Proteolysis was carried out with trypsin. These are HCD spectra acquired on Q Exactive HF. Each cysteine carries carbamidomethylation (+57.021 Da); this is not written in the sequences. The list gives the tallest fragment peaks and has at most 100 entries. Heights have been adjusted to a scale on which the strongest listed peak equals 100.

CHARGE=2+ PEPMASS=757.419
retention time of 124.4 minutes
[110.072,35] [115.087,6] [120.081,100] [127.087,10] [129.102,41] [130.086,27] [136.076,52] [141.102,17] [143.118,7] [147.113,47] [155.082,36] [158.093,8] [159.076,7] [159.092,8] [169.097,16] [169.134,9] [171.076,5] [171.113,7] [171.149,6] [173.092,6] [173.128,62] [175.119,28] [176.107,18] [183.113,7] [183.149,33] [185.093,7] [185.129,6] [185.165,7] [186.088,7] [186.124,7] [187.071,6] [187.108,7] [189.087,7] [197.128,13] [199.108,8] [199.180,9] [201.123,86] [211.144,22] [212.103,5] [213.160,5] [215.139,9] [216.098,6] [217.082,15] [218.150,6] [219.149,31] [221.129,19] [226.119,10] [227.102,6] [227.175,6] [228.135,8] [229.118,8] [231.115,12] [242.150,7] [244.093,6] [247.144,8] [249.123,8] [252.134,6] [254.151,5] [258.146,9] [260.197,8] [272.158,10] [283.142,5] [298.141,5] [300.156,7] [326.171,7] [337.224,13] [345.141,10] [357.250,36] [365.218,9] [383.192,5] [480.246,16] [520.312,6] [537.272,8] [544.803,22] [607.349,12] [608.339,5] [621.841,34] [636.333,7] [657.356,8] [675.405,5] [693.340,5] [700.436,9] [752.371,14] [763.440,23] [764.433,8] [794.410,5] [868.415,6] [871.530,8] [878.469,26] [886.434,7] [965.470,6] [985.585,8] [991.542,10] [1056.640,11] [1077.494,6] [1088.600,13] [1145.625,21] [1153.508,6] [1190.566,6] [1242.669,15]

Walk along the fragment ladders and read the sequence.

Charge 2+ and m/z 757.419 put the neutral mass of the precursor at 1512.823 Da.

y series, C-terminal end first, starting from the mass of water plus a proton (19.018):
y1 147.113: +128.095 = K
y2 260.197: +113.084 = L/I
y3 357.250: +97.053 = P
y4 520.312: +163.062 = Y
y5 607.349: +87.037 = S
y? 763.440: +156.091 = tentatively R, or G + V, order unknown
y? 878.469: +115.029 = D
y? 991.542: +113.073 = L/I
y? 1088.600: +97.058 = P
y? 1145.625: +57.025 = G
y? 1242.669: +97.044 = P
Step from the final y ion to the whole peptide (MH+): 271.16 = an unresolved gap

b series read N-terminus first; origin at a proton (1.007):
b2 201.123: +200.116 = tentatively L/I + S, or T + V, order unknown
b3 272.158: +71.035 = A

Together the steps give <gap 200.116>APGPLD<gap 156.091>SYPLK, with each open stretch written as its mass. Leu and Ile weigh the same, so both are written L.

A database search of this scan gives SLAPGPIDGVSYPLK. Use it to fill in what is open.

200.116: SL, 200.116 by calculation
156.091: GV, 156.090 by calculation
The whole peptide comes to 1512.819 Da, against 1512.823 measured.

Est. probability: 99%
Fragment assignments: b2 201.12, a2 173.13, immonium Y 136.08, y1 147.11, y1-H2O 129.10, y3 357.25, y12^2 621.84, y1-NH3 130.09, y8 878.47, y7 763.44, y10^2 544.80, y11 1145.63, int(PGPID) 480.25, y12 1242.67, y10 1088.60, y5 607.35, int(APG) 226.12, b3 272.16, y9 991.54, int(PGPI) 365.22, y13^2 657.36, y2 260.20, int(PID) 326.17, b2-H2O 183.11, y4 520.31, int(PGP) 252.13, b3-H2O 254.15, int(GPID) 383.19